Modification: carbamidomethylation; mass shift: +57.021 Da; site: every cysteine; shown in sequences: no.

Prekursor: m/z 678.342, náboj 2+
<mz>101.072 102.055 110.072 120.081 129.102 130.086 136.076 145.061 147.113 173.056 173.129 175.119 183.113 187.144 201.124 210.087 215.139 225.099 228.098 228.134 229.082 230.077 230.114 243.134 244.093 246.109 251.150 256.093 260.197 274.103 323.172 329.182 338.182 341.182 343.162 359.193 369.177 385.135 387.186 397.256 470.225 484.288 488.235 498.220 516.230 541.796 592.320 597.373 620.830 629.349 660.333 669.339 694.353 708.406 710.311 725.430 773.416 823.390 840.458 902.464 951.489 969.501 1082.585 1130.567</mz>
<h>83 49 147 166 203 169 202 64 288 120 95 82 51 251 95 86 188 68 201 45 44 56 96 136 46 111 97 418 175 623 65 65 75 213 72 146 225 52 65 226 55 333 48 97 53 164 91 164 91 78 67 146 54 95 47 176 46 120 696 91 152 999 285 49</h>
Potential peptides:
1. N[Deamidated]GTLEDQLSHLK, probability 0.99
Mods: deamidation on N1; Explained intensity: 80%; Backbone bonds with an ion: 11 of 11; Order taken from the database: none
Identified fragments:
mz,ion
147.11,y1
260.20,y2
397.26,y3
484.29,y4
597.37,y5
725.43,y6
840.46,y7
969.50,y8
1082.59,y9
541.80,y9(2+)
592.32,y10(2+)
620.83,y11(2+)
173.06,b2
274.10,b3
387.19,b4
516.23,b5
129.10,y1-18
130.09,y1-17
708.41,y6-17
951.49,y8-18
256.09,b3-18
369.18,b4-18
498.22,b5-18
145.06,a2
246.11,a3
359.19,a4
488.24,a5
669.34,precursor-18(2+)
173.13,internal-LS-28
183.11,internal-LS-18
187.14,internal-TL-28
201.12,internal-LS
215.14,internal-TL
225.10,internal-SH
243.13,internal-LE
244.09,internal-DQ
251.15,internal-HL
329.18,internal-QLS
338.18,internal-LSH
101.07,Q immonium
102.06,E immonium
110.07,H immonium

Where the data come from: Sample from Homo sapiens. Sample details: material: saliva; clinical group: healthy; fraction: 7. Fragmented by HCD.